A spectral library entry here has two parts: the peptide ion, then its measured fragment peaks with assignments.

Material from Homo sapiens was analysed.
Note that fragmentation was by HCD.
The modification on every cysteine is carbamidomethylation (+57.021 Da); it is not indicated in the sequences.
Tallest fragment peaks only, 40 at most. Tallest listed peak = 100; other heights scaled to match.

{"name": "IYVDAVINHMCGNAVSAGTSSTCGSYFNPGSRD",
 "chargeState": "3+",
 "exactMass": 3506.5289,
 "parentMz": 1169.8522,
 "mz": [136.076, 209.460, 249.160, 277.155, 290.146, 377.179, 416.226, 434.200, 449.202, 491.251, 514.227, 531.253, 548.272, 562.288, 641.785, 645.295, 661.356, 723.320, 744.342, 779.861, 780.362, 792.364, 898.365, 955.429, 997.434, 1025.542, 1042.460, 1099.481, 1183.507, 1259.512, 1282.569, 1316.613, 1360.562, 1447.592, 1487.675, 1534.623, 1558.713, 1657.788, 1692.696, 1850.769],
 "abundance": [14, 5, 21, 22, 4, 5, 6, 6, 6, 4, 6, 100, 4, 8, 5, 41, 8, 5, 5, 17, 18, 23, 5, 18, 6, 5, 11, 29, 5, 21, 7, 6, 13, 14, 5, 13, 11, 13, 10, 9],
 "annotation": ["immonium Y", "", "a2+", "b2+", "y2+", "y3+", "", "y4+", "internal YVDA", "b4+", "y5-NH3+", "y5+", "", "b5+", "", "y6+", "b6+", "", "b13++", "b14++", "b14++ iso1", "y7+", "", "y8+", "", "b9+", "y9+", "y10+", "", "y11+", "", "b11+", "y12+", "y13+", "b13+", "y14+", "b14+", "b15+", "y16+", "y18+"]}
ID confidence: almost certain, 99%

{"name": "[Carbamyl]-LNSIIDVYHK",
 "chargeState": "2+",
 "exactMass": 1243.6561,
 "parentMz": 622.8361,
 "mz": [129.102, 130.086, 136.076, 147.113, 156.077, 157.097, 173.129, 174.087, 183.113, 184.072, 201.123, 202.082, 228.134, 254.114, 266.161, 270.145, 271.140, 273.135, 284.172, 297.156, 301.129, 315.166, 323.135, 328.186, 330.177, 340.161, 358.172, 383.229, 400.198, 447.234, 453.244, 515.225, 546.304, 600.313, 628.308, 661.330, 774.414, 887.499, 974.530, 1088.574],
 "abundance": [98, 11, 12, 16, 18, 68, 13, 10, 11, 17, 10, 16, 41, 11, 50, 11, 50, 10, 100, 39, 29, 26, 10, 12, 11, 78, 37, 26, 11, 61, 15, 12, 39, 18, 17, 49, 96, 25, 31, 21],
 "annotation": ["a1+", "y1-NH3+", "immonium Y", "y1+", "", "b1+", "internal SI-CO", "internal NS-CO", "internal SI-H2O", "internal NS-H2O", "internal SI", "internal NS", "", "b2-NH3+", "y2-H2O+", "", "b2+", "internal YH-CO", "y2+", "internal NSI-H2O", "internal YH", "internal NSI", "", "internal IDV", "a3+", "b3-H2O+", "b3+", "", "internal VYH", "y3+", "b4-H2O+", "internal DVYH", "y4+", "", "", "y5+", "y6+", "y7+", "y8+", "y9+"]}
ID confidence: almost certain, 99%

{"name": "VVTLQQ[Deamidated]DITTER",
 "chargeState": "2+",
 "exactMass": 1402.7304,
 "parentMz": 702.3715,
 "mz": [101.071, 102.055, 110.072, 120.081, 129.066, 129.102, 136.076, 171.149, 175.119, 183.149, 187.144, 199.144, 201.123, 215.139, 229.118, 233.096, 240.098, 258.108, 261.090, 282.181, 300.192, 343.198, 357.177, 395.265, 405.209, 487.233, 506.258, 619.341, 700.419, 704.479, 734.368, 863.410, 912.488, 916.478, 973.454, 974.444, 991.469, 1044.540, 1104.555, 1205.601],
 "abundance": [19, 12, 22, 20, 13, 13, 25, 100, 27, 13, 57, 61, 34, 30, 27, 17, 22, 26, 22, 42, 47, 13, 16, 14, 15, 24, 29, 42, 22, 14, 44, 84, 24, 19, 14, 32, 92, 14, 37, 68],
 "annotation": ["immonium Q", "immonium E", "", "", "", "", "", "a2+", "y1+", "", "internal TL-CO", "b2+", "internal VT", "internal TL", "internal DI", "", "", "internal QQ[Deamidated]", "", "b3-H2O+", "b3+", "internal TLQ", "", "b4-H2O+", "y3+", "y8-H2O++", "y4+", "y5+", "", "", "y6+", "y7+", "", "", "y8-H2O+", "y8-NH3+", "y8+", "", "y9+", "y10+"]}
ID confidence: almost certain, 99%